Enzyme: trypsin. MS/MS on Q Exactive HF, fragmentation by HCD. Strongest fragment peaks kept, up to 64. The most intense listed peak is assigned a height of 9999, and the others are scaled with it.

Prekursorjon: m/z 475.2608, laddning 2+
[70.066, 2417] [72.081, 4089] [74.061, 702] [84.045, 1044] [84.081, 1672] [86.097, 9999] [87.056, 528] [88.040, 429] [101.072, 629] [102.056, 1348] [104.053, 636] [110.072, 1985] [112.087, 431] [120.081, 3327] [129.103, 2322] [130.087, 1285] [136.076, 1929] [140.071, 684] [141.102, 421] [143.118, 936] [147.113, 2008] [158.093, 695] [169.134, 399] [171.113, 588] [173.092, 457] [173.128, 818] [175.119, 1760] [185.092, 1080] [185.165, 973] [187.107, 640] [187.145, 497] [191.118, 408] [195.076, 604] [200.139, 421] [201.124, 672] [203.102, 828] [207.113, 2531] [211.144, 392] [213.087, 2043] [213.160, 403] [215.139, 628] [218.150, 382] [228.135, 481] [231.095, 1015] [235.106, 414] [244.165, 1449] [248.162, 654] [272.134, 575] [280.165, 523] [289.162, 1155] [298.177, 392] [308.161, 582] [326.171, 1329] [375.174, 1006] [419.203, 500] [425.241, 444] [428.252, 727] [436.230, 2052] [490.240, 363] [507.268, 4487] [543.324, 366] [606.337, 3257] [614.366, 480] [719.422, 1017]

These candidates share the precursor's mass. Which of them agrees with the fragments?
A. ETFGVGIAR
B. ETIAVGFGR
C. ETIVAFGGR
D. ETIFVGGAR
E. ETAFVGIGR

(C)

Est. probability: 0.99
Interpreted peaks:
| m/z | ion |
|---|---|
| 72.081 | V immonium |
| 74.061 | T immonium |
| 84.045 | E-H2O immonium |
| 86.097 | L/I immonium |
| 102.056 | a1 |
| 112.087 | R-NH3 immonium |
| 120.081 | F immonium |
| 143.118 | internal VA-CO |
| 158.093 | y1-NH3 |
| 171.113 | internal VA |
| 175.119 | y1 |
| 185.165 | internal IV-CO |
| 187.145 | internal TI-CO |
| 203.102 | a2 |
| 213.087 | b2-H2O |
| 213.160 | internal IV |
| 215.139 | internal TI |
| 231.095 | b2 |
| 272.134 | y3-NH3 |
| 289.162 | y3 |
| 326.171 | b3-H2O |
| 419.203 | y4-NH3 |
| 425.241 | b4-H2O |
| 436.230 | y4 |
| 490.240 | y5-NH3 |
| 507.268 | y5 |
| 606.337 | y6 |
| 719.422 | y7 |